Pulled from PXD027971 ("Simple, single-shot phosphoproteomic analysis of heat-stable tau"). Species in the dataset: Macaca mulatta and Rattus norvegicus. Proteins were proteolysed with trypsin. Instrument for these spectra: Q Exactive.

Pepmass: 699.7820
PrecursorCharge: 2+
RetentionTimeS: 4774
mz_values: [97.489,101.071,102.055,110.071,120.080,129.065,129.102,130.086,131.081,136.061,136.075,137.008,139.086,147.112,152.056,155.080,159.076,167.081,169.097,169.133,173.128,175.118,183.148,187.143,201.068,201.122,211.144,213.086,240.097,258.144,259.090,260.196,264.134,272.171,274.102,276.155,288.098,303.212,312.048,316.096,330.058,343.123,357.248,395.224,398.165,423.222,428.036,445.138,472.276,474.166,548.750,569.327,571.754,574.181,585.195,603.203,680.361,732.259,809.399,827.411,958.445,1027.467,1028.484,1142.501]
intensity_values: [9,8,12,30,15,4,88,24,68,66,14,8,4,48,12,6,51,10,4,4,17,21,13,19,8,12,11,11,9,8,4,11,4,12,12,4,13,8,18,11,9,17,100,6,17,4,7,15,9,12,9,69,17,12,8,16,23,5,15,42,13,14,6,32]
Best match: SADS(ph)MEEPDPLK (confident)
Calculated monoisotopic mass: 1397.5422 Da
Error: +5.2 ppm
Intensity explained: 62%
Source protein: RCG45278, isoform CRA_a (Jcad, A6K9F8)
Location: 1256-1267
Protein's organism: Rattus norvegicus
Measured neutral mass: 1397.549 Da
Residues the ladder does not order: S1-A2
Ion assignments:
102.055 → E immonium
129.102 → y1-H2O
130.086 → y1-NH3
131.081 → a2
147.112 → y1
159.076 → b2
183.148 → int(PL-CO)
211.144 → int(PL)
213.086 → int(PD)
259.090 → int(EE)
260.196 → y2
274.102 → b3
343.123 → b4-H3PO4
357.248 → y3
423.222 → int(PDPL)
472.276 → y4
474.166 → b5-H3PO4
569.327 → y5
571.754 → y10-H3PO4(2+)
603.203 → b6-H3PO4
680.361 → y6-H2O
809.399 → y7-H2O
827.411 → y7
958.445 → y8
1027.467 → y9-H3PO4
1142.501 → y10-H3PO4